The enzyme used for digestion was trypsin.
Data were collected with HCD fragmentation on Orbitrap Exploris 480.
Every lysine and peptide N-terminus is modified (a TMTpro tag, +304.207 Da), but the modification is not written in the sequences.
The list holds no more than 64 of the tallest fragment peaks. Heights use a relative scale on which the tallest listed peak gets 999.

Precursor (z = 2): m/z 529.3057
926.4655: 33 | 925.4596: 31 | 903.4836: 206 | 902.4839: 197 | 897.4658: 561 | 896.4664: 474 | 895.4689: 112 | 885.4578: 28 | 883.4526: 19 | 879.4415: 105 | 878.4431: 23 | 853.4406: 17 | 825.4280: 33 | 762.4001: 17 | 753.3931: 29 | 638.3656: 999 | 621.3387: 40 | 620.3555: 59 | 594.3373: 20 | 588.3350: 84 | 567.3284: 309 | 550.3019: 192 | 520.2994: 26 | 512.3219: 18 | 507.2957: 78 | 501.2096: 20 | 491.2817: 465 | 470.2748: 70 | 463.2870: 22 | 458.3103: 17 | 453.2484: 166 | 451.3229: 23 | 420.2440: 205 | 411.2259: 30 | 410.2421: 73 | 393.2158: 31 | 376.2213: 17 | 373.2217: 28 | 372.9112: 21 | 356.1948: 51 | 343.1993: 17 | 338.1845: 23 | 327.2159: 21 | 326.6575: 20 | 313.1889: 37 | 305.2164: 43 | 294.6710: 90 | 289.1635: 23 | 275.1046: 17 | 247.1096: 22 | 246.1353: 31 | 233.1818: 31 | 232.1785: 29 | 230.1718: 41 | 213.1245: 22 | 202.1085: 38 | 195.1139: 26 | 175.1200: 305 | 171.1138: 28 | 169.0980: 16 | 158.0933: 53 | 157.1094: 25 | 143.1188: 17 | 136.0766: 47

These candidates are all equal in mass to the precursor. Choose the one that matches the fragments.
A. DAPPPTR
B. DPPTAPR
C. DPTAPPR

Selected: A, DAPPPTR. b and y ion matches: 8 for A, 3 for B and 3 for C.

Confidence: almost certain
What each peak is: y1+ 175.12; y3+ 373.22; y4+ 470.27; y5+ 567.33; y6+ 638.37; b1+ 420.24; b2+ 491.28; b3+ 588.34; y1-H2O+ 157.11; y1-NH3+ 158.09; y3-NH3+ 356.19; y4-NH3+ 453.25; y5-NH3+ 550.30; y6-H2O+ 620.36; y6-NH3+ 621.34; a2+ 463.29; precursor-H2O++ 520.30; AP internal 169.10; PP internal 195.11; PPPT internal 393.22; tag ion 305.22